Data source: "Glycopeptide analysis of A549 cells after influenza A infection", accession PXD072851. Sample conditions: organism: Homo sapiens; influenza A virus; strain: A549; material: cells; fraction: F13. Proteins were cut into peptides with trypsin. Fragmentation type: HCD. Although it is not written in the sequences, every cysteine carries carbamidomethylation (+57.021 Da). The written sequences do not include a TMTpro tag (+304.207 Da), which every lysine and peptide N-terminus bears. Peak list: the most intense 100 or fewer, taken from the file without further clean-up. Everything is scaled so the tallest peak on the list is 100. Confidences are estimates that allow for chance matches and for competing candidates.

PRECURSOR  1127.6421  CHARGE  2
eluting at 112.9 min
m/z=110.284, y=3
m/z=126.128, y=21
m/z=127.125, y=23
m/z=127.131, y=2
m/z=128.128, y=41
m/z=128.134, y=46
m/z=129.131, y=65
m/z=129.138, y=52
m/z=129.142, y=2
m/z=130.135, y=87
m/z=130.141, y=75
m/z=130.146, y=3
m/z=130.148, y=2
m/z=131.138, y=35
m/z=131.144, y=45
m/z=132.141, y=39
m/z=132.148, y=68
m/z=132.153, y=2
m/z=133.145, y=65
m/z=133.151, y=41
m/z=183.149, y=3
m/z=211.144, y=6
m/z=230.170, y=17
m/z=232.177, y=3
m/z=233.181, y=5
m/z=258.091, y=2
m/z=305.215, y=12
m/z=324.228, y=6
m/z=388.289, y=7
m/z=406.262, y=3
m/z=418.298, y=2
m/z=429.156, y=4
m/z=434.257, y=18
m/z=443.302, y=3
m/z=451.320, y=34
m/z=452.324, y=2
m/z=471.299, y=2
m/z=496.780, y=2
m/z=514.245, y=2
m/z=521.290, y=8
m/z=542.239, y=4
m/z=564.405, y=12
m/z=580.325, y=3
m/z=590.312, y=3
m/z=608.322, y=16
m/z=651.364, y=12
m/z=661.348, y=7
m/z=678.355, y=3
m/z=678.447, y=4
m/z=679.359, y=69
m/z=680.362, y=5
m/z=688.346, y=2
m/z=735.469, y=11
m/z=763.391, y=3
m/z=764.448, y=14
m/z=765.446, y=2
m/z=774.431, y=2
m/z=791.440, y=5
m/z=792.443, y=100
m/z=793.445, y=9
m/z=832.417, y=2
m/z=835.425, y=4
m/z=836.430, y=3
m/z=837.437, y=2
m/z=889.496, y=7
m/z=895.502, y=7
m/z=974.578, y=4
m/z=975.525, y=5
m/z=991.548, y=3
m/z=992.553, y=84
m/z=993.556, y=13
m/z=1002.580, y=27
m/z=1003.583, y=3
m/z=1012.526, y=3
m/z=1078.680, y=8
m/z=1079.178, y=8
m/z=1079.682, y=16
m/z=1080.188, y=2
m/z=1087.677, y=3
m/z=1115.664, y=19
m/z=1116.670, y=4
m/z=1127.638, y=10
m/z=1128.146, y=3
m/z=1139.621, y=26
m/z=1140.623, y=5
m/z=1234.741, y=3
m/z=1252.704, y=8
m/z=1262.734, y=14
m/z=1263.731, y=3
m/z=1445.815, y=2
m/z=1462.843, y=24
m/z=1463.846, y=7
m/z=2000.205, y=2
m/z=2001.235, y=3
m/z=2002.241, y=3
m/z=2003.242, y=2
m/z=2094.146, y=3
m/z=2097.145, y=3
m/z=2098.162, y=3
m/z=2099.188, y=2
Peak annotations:
mz,ion
451.320,y1 +K
564.405,y2 +L
678.447,y3 +N
735.469,y4 +G
895.502,y5 +C
992.553,y6 +P
1139.621,y7 +F
1252.704,y8 +L
1462.843,y10 +PL
434.257,b1 +E
521.290,b2 +S
608.322,b3 +S
679.359,b4 +A
792.443,b5 +L
889.496,b6 +P
1002.580,b7 +L
1115.664,b8 +L
1262.734,b9 +F
975.525,y6-17
1445.815,y10-17
590.312,b3-18
661.348,b4-18
774.431,b5-18
406.262,a1
580.325,a3
651.364,a4
764.448,a5
1234.741,a9
1127.638,prec^2
183.149,int(LP-28)
211.144,int(LP)
258.091,int(PC)
324.228,int(LPL)
429.156,int(PCGN)
471.299,int(PLLF)
542.239,int(PCGNL)
305.215,cleaved tag
126.128,tag reporter
127.125,tag reporter
127.131,tag reporter
128.128,tag reporter
128.134,tag reporter
129.131,tag reporter
129.138,tag reporter
129.142,tag reporter
130.135,tag reporter
130.141,tag reporter
130.146,tag reporter
130.148,tag reporter
131.138,tag reporter
131.144,tag reporter
132.141,tag reporter
132.148,tag reporter
132.153,tag reporter
133.145,tag reporter
133.151,tag reporter
452.324,y1+i
680.362,b4+i
765.446,a5+i
793.445,b5+i
993.556,y6+i
1003.583,b7+i
1116.670,b8+i
1128.146,prec^2+i
1140.623,y7+i
1263.731,b9+i
1463.846,y10+i
Top candidate: ESSALPLLFPCGNLK (firm, 99%)
Elemental formula: C90[13C]14H170N20[15N]4O28S; Monoisotopic mass: 2253.2688 Da; Precursor mass error: +0.4 ppm; Share of listed intensity explained: 91%; Backbone bonds with an ion: 14 of 14; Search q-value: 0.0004; Protein match: Uroporphyrinogen-III synthase (Mgu, P10746); Position in protein: 133-147